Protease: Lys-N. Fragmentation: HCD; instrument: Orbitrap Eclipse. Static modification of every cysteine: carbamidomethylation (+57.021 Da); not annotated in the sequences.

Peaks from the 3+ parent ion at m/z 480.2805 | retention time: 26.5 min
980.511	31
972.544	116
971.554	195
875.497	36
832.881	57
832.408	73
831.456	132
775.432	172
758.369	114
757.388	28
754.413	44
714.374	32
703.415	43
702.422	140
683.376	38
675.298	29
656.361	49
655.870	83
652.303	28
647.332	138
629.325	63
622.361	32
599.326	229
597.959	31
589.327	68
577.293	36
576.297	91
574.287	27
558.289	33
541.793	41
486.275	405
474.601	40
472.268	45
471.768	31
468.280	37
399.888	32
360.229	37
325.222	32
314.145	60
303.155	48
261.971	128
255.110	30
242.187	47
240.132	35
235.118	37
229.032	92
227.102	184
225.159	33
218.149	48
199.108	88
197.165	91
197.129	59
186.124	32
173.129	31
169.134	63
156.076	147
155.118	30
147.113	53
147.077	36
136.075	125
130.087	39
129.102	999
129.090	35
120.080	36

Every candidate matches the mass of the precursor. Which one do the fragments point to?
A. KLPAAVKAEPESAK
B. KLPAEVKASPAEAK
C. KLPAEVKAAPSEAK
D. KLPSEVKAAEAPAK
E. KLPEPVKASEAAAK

Option E. Per candidate, the matched b and y ions number 5 for A, 5 for B, 5 for C, 5 for D and 12 for E.

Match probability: 0.99
Annotation:
129.102,y1-H2O
130.087,y1-NH3
147.113,y1
218.149,y2
225.159,b2-NH3
242.187,b2
325.222,internal-PVK
360.229,y4
399.888,y12 3+
468.280,b4
474.601,parent-NH3 3+
486.275,y10 2+
541.793,y11-H2O 2+
558.289,y6-H2O
576.297,y6
599.326,y12 2+
629.325,y7-H2O
647.332,y7
655.870,y13 2+
775.432,y8
971.554,y10